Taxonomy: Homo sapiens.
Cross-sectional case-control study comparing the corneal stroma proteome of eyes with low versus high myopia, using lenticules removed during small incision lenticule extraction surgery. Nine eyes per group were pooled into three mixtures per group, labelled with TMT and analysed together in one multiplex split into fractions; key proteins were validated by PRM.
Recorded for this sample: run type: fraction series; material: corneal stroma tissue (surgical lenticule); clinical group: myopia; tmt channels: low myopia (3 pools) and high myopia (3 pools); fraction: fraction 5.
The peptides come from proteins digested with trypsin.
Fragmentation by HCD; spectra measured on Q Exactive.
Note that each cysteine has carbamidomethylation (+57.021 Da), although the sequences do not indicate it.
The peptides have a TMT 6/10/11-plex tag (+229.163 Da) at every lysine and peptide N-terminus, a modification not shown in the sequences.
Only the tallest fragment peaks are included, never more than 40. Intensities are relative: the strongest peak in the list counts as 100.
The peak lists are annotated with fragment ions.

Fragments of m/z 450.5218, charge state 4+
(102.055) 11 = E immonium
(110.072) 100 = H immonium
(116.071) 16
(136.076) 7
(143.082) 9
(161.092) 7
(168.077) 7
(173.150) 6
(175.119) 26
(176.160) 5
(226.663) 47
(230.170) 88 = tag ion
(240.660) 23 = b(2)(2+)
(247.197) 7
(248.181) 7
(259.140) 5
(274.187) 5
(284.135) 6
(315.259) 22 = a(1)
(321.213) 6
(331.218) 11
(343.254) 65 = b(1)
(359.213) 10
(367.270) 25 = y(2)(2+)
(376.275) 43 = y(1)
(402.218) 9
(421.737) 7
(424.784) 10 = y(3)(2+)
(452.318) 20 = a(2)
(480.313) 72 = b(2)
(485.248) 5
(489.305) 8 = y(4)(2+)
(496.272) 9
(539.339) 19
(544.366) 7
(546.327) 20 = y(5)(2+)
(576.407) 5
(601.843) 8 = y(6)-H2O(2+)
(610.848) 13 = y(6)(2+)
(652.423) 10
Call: LHVENEDKK - confident, 99%
Modified residues: only the fixed ones
Chemical formula: C71[13C]12H138N17[15N]3O23
Mass error: +1.3 ppm
Explained intensity: 67%
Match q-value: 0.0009
Residues whose order the peaks leave open: none